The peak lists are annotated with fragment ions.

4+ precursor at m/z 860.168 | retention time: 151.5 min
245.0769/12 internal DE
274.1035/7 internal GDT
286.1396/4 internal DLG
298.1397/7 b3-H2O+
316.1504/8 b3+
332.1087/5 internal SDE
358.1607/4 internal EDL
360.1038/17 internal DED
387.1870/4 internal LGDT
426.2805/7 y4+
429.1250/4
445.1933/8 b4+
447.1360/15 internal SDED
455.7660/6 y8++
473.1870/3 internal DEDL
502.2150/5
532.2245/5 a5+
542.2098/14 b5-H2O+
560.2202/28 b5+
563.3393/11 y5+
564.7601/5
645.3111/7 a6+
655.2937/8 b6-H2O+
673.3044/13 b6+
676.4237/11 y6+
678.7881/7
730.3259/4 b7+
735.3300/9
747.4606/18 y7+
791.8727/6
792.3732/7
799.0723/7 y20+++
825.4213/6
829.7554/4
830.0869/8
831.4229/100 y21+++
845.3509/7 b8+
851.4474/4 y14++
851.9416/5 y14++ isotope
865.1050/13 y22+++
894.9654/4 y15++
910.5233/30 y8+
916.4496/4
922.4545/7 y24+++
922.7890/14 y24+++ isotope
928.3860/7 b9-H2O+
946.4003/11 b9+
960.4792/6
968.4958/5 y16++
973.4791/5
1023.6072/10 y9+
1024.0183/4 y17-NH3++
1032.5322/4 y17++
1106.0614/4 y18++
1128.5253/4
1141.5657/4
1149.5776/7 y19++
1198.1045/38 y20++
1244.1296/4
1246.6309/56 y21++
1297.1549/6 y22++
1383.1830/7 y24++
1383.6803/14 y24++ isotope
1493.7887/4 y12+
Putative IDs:
1. LSDEDLGDTPPSFQFSHAEC[+125.0477]LLYALHTLGK[+8.0142] (99%)
Modifications: N-ethylmaleimide on C20 and a heavy SILAC label on K30
Intensity explained: 87%
Bonds covered: 21 of 29
From protein: Apoptosis inhibitor 5 homolog (cass, Q9V431)
Position in protein: 330-359
Neutral mass: 3436.643 Da
Order not fixed by the main ion series: L1-D3, H17-A18, E19-L21, T27-K30

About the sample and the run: The sample originates from Drosophila melanogaster. Digested with trypsin. Instrument = Q Exactive Plus; fragmentation = HCD.